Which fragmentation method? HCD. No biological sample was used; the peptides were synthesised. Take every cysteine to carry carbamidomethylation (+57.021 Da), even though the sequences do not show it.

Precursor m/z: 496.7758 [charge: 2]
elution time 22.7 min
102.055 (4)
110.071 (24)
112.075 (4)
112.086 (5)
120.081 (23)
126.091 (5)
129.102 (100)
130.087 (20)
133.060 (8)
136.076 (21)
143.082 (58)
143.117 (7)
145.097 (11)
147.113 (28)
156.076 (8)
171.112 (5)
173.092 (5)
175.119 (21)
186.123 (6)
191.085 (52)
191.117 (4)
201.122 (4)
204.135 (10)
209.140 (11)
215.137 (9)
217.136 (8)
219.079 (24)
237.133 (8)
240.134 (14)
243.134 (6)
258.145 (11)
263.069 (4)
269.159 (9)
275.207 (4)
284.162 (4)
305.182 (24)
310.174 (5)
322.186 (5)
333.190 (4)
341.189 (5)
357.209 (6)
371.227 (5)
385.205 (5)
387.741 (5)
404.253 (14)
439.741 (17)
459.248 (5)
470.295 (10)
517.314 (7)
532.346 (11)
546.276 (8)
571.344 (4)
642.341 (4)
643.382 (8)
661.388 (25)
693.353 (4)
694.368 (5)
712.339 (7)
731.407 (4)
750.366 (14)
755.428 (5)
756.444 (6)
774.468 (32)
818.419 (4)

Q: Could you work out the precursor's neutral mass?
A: That works out to 991.537 Da: (m/z − 1.00728) × 2.

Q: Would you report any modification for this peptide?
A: No, there is none to report.

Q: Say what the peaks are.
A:
147.113  y1
204.135  y2
305.182  y3
404.253  y4
532.346  y5
661.388  y6
774.468  y7
387.741  y7^2
219.079  b2
129.102  y1-H2O
130.087  y1-NH3
186.123  y2-H2O
643.382  y6-H2O
191.085  a2
240.134  int(VTG-H2O)
258.145  int(VTG)
371.227  int(IEK)
470.295  int(IEKV)
102.055  Imm-E

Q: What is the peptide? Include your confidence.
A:
1. SMIEKVTGK 0.99

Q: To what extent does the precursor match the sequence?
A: The deviation from the calculated m/z of 496.7759 is -0.2 ppm.

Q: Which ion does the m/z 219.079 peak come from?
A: mz=219.079; ion=b2; description=the first 2 residues (SM), charge 1+